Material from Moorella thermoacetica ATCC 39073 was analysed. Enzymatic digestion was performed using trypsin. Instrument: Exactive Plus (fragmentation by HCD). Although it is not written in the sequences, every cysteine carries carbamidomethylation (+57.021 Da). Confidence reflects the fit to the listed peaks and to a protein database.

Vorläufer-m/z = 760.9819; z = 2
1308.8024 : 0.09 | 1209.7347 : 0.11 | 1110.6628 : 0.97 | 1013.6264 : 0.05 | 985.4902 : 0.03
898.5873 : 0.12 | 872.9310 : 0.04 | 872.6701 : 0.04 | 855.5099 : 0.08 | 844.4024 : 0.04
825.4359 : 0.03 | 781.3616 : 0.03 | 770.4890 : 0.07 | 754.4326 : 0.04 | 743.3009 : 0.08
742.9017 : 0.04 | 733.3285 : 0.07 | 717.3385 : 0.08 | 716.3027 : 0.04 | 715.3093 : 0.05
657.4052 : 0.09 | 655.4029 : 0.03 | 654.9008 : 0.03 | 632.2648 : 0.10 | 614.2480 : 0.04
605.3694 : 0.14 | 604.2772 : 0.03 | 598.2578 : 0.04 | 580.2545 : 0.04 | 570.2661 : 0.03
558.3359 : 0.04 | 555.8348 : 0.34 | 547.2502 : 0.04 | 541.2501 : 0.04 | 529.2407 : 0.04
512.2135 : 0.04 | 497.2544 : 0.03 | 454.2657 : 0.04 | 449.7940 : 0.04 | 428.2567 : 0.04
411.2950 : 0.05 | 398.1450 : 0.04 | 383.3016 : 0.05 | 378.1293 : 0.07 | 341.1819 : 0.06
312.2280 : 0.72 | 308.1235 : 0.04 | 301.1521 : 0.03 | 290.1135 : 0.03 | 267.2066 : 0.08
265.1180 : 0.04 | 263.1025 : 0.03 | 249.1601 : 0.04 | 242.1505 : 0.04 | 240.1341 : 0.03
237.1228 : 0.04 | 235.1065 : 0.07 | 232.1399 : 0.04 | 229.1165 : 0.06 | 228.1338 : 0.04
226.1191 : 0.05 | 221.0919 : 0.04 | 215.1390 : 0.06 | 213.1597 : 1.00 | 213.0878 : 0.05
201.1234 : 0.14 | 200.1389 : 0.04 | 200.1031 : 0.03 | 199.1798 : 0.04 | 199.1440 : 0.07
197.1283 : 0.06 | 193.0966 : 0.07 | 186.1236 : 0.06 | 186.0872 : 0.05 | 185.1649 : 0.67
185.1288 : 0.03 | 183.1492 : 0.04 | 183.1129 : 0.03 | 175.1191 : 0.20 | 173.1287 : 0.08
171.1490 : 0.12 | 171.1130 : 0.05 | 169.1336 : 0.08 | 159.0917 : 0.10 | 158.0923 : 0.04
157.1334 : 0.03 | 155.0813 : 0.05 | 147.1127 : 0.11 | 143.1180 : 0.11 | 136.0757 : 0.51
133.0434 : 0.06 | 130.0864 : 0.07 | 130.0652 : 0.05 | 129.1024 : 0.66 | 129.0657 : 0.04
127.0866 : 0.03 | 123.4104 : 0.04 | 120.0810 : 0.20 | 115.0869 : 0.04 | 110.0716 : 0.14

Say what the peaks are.
y1 at 175.1191, y5 at 558.3359, y6 at 657.4052, y7 at 770.4890, y8 at 898.5873, y8++ at 449.7940, y10 at 1110.6628, y10++ at 555.8348, y11 at 1209.7347, y11++ at 605.3694, y12 at 1308.8024, y12++ at 654.9008, b2 at 213.1597, b3 at 312.2280, b4 at 411.2950, y1-NH3 at 158.0923, a2 at 185.1649, a4 at 383.3016, internal VA-CO at 143.1180, internal VP-CO at 169.1336, internal VA at 171.1130, internal VV-CO at 171.1490, internal VP at 197.1283, internal VV at 199.1440, internal PD at 213.0878, internal PDK at 341.1819, internal PDKL at 454.2657, y12++ isotope at 655.4029

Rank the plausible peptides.
VIVVPDKLVNVVAR (0.99)

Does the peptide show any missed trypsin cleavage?
The missed-cleavage count is 1, with no cut after K7.

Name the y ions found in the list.
y1, y5, y6, y7, y8, y10, y11 and y12.